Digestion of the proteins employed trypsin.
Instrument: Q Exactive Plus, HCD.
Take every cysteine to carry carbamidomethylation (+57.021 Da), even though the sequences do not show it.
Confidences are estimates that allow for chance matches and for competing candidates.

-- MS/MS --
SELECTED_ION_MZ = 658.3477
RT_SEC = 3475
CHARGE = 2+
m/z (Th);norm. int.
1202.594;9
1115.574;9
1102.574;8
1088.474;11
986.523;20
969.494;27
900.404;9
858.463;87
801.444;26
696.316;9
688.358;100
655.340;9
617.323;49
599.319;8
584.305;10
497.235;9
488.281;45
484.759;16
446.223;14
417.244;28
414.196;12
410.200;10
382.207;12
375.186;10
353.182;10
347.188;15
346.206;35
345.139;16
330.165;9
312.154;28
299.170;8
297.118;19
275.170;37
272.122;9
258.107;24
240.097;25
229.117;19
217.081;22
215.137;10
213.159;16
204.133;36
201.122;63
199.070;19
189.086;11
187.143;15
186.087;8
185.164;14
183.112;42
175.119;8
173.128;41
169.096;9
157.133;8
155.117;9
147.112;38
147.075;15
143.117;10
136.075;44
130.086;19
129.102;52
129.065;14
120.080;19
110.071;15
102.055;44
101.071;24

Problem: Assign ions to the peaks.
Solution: [(147.112, "y1+"), (204.133, "y2+"), (275.170, "y3+"), (346.206, "y4+"), (417.244, "y5+"), (488.281, "y6+"), (617.323, "y7+"), (688.358, "y8+"), (801.444, "y9+"), (858.463, "y10+"), (986.523, "y11+"), (1115.574, "y12+"), (1202.594, "y13+"), (201.122, "b2+"), (330.165, "b3+"), (129.102, "y1-H2O+"), (130.086, "y1-NH3+"), (969.494, "y11-NH3+"), (484.759, "y11-H2O++"), (183.112, "b2-H2O+"), (312.154, "b3-H2O+"), (497.235, "b5-H2O+"), (173.128, "a2+"), (129.065, "int(AG)"), (186.087, "int(QG)"), (189.086, "int(SE-CO)"), (199.070, "int(SE-H2O)"), (217.081, "int(SE)"), (240.097, "int(EQ-H2O)"), (258.107, "int(EQ)"), (272.122, "int(AEA)"), (299.170, "int(QGL)"), (345.139, "int(SEQ)"), (101.071, "immonium Q"), (102.055, "immonium E")]

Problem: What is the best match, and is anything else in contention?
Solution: LSEQGLAEAAAAGK [0.99]